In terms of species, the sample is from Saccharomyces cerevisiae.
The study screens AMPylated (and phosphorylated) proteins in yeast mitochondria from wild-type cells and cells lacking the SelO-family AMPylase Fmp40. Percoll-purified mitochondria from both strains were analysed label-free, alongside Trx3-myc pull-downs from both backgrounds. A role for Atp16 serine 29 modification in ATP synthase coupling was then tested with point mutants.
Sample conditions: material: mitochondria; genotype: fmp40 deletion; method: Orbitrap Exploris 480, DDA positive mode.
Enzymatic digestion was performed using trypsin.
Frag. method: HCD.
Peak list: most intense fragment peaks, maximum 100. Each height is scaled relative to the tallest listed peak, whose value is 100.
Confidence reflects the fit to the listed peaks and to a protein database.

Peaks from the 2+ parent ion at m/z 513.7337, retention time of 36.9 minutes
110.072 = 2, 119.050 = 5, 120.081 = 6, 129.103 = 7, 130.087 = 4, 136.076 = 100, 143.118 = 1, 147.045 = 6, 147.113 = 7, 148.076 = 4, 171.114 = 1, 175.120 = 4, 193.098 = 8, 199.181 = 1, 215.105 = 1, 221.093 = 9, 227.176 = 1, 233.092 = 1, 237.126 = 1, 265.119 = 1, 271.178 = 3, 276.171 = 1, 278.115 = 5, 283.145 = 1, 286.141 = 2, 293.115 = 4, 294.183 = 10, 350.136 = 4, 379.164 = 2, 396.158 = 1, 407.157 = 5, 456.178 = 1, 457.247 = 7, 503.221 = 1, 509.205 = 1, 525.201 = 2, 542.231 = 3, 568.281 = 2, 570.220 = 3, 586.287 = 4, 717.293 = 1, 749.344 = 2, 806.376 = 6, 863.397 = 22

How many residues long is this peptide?
Its length is 8 residues.

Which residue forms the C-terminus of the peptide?
K (lysine).

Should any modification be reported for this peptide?
No modification to report.

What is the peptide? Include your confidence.
YGGYEYFK
Confidence in the match: 0.99

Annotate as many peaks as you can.
* 120.081 = immonium F
* 129.103 = y1-H2O
* 130.087 = y1-NH3
* 136.076 = immonium Y
* 147.113 = y1
* 193.098 = a2
* 221.093 = b2
* 265.119 = int YE-CO
* 276.171 = y2-H2O
* 278.115 = b3
* 293.115 = int YE
* 294.183 = y2
* 350.136 = int GYE
* 407.157 = int GGYE
* 456.178 = int YEY
* 457.247 = y3
* 568.281 = y4-H2O
* 570.220 = b5
* 586.287 = y4
* 806.376 = y6
* 863.397 = y7

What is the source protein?
Mitochondrial phosphate carrier protein 2 (PIC2, P40035), residues 91 to 98.

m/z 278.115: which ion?
The ion b3 accounts for m/z 278.115: the first 3 residues (YGG), charge 1+.